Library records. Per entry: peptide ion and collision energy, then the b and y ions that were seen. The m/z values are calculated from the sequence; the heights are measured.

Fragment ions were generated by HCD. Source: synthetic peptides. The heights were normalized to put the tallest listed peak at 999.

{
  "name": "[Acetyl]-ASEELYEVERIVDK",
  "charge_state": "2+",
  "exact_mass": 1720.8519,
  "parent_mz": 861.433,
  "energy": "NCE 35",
  "data": [[147.113, 200, "y1"], [201.087, 200, "b2"], [262.140, 380, "y2"], [330.130, 619, "b3"], [361.208, 120, "y3"], [459.172, 999, "b4"], [474.292, 60, "y4"], [494.277, 10, "y8^2+"], [572.256, 290, "b5"], [575.809, 100, "y9^2+"], [624.791, 20, "b10^2+"], [630.393, 190, "y5"], [632.351, 130, "y10^2+"], [696.872, 60, "y11^2+"], [735.320, 60, "b6"], [759.436, 210, "y6"], [761.393, 40, "y12^2+"], [804.909, 80, "y13^2+"], [858.504, 310, "y7"], [864.362, 20, "b7"], [963.431, 10, "b8"], [987.547, 490, "y8"], [1150.610, 759, "y9"], [1248.574, 110, "b10"], [1263.694, 300, "y10"], [1361.658, 70, "b11"], [1392.737, 160, "y11"], [1460.727, 70, "b12"], [1521.780, 30, "y12"], [1575.754, 80, "b13"], [1608.812, 10, "y13"]]
}

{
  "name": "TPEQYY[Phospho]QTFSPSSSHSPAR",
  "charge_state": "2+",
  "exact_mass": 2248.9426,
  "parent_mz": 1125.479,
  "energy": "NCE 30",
  "data": [[175.119, 110, "y1"], [199.108, 120, "b2"], [328.150, 40, "b3"], [343.209, 300, "y3"], [430.241, 270, "y4"], [456.209, 240, "b4"], [567.300, 160, "y5"], [619.272, 100, "b5"], [654.332, 110, "y6"], [741.364, 100, "y7"], [828.396, 50, "y8"], [862.302, 180, "b6"], [897.878, 50, "y15^2+"], [925.449, 999, "y9"], [990.360, 120, "b7"], [1012.481, 719, "y10"], [1026.428, 100, "y17^2+"], [1074.955, 240, "y18^2+"], [1159.549, 360, "y11"], [1238.477, 30, "b9"], [1260.597, 370, "y12"], [1388.655, 250, "y13"], [1631.685, 130, "y14"], [1794.748, 50, "y15"]]
}

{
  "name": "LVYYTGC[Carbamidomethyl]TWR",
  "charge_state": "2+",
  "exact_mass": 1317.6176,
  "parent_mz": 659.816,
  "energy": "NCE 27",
  "data": [[175.119, 30, "y1"], [213.160, 400, "b2"], [361.198, 20, "y2"], [376.223, 160, "b3"], [462.246, 30, "y3"], [472.208, 20, "y7^2+"], [553.740, 80, "y8^2+"], [622.277, 50, "y4"], [679.298, 350, "y5"], [780.346, 659, "y6"], [943.409, 509, "y7"], [1106.472, 999, "y8"], [1205.541, 40, "y9"]]
}

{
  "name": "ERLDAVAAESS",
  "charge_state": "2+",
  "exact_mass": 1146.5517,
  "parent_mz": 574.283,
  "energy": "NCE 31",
  "data": [[106.050, 270, "y1"], [193.082, 839, "y2"], [322.124, 80, "y3"], [342.687, 70, "b6^2+"], [378.206, 300, "b7^2+"], [393.162, 40, "y4"], [399.235, 10, "b3"], [413.725, 180, "b8^2+"], [464.199, 20, "y5"], [478.246, 30, "b9^2+"], [514.262, 110, "b4"], [521.762, 60, "b10^2+"], [585.299, 190, "b5"], [634.304, 10, "y7"], [684.367, 629, "b6"], [755.405, 999, "b7"], [826.442, 939, "b8"], [955.484, 989, "b9"], [1042.516, 30, "b10"]]
}

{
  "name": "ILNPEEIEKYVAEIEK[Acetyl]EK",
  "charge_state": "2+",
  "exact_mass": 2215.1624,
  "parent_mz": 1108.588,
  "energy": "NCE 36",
  "data": [[147.113, 90, "y1"], [227.175, 709, "b2"], [341.218, 370, "b3"], [446.261, 709, "y3"], [575.304, 529, "y4"], [688.388, 490, "y5"], [696.356, 140, "b6"], [817.430, 150, "y6"], [888.467, 999, "y7"], [938.483, 350, "b8"], [987.536, 589, "y8"], [1150.599, 699, "y9"], [1278.694, 320, "y10"], [1407.737, 400, "y11"], [1649.863, 120, "y13"]]
}

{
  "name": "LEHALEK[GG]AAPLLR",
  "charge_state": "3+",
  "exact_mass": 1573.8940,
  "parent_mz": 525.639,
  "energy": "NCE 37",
  "data": [[175.119, 160, "y1"], [243.134, 40, "b2"], [249.674, 160, "y4^2+"], [288.203, 50, "y2"], [380.193, 220, "b3"], [401.287, 100, "y3"], [451.230, 230, "b4"], [468.251, 70, "b7^2+"], [498.340, 999, "y4"], [539.288, 10, "b9^2+"], [564.314, 160, "b5"], [569.377, 410, "y5"], [640.414, 370, "y6"], [666.891, 30, "y11^2+"], [693.357, 200, "b6"], [882.552, 30, "y7"], [935.495, 20, "b7"], [1124.679, 20, "y9"], [1195.716, 10, "y10"]]
}

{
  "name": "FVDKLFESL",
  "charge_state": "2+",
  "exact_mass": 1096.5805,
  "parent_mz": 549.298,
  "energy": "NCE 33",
  "data": [[132.102, 639, "y1"], [219.134, 480, "y2"], [247.144, 330, "b2"], [348.177, 40, "y3"], [362.171, 120, "b3"], [440.234, 40, "b7^2+"], [490.266, 130, "b4"], [495.245, 60, "y4"], [603.350, 330, "b5"], [736.424, 120, "y6"], [750.419, 190, "b6"], [851.451, 999, "y7"], [879.461, 250, "b7"], [950.519, 260, "y8"], [966.493, 130, "b8"]]
}

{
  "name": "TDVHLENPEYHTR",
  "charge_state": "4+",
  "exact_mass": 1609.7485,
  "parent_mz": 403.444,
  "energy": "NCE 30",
  "data": [[175.119, 170, "y1"], [207.116, 190, "y3^2+"], [217.082, 80, "b2"], [268.133, 50, "y6^3+"], [276.167, 190, "y2"], [288.648, 210, "y4^2+"], [353.169, 30, "y5^2+"], [401.696, 500, "y6^2+"], [413.226, 490, "y3"], [432.542, 270, "y10^3+"], [453.209, 30, "b4"], [458.717, 80, "y7^2+"], [465.565, 50, "y11^3+"], [503.908, 120, "y12^3+"], [523.239, 30, "y8^2+"], [566.293, 20, "b5"], [576.289, 999, "y4"], [579.781, 30, "y9^2+"], [648.310, 130, "y10^2+"], [705.331, 260, "y5"], [802.384, 290, "y6"], [809.379, 50, "b7"], [916.427, 70, "y7"], [1045.470, 20, "y8"]]
}